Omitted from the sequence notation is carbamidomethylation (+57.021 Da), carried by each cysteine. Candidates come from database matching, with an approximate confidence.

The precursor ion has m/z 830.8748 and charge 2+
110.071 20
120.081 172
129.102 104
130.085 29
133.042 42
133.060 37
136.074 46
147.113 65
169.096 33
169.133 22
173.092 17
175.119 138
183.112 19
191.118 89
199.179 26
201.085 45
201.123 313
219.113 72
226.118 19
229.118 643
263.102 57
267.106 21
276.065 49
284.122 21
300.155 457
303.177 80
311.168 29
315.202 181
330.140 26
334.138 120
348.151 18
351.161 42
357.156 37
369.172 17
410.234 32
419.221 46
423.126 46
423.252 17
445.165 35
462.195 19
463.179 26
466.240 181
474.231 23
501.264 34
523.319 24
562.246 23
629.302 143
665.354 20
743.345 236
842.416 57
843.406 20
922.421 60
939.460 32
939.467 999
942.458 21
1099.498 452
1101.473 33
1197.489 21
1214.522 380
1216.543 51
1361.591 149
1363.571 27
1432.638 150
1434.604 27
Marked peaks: 939.47 is y7, 229.12 is b2, 300.16 is b3, 1099.50 is y8, 1214.52 is y9, 201.12 is a2, 743.35 is y5, 466.24 is y3, 120.08 is imm F, 1432.64 is y11, 1361.59 is y10, 629.30 is y4, 175.12 is y1, 334.14 is int. AFD, 191.12 is int. AF-CO, 303.18 is y2, 219.11 is int. AF, 842.42 is y6, 263.10 is int. FD, 276.07 is int. DC, 136.07 is imm Y, 201.09 is int. EA, 133.04 is imm C(cam), 357.16 is int. CPV, 463.18 is int. EAFD, 474.23 is int. PVNY, 562.25 is b5, 1197.49 is y9-NH3, 173.09 is int. EA-CO
Putative peptide: VEAFDCPVNYYQR
P(correct): 99%
Calculated mass: 1659.7351 Da
Bonds covered: 11 of 12
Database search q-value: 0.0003
Protein: Uncharacterized protein (LOC100831724, A0A0Q3IBX7)
Location: 166-178
Order taken from the database: V1-E2

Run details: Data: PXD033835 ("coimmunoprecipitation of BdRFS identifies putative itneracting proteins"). The sample originates from Brachypodium distachyon. Proteins were cut into peptides with trypsin. The experiment used Q Exactive HF as its mass spectrometer. Note that fragments of known charge are reported as if singly charged.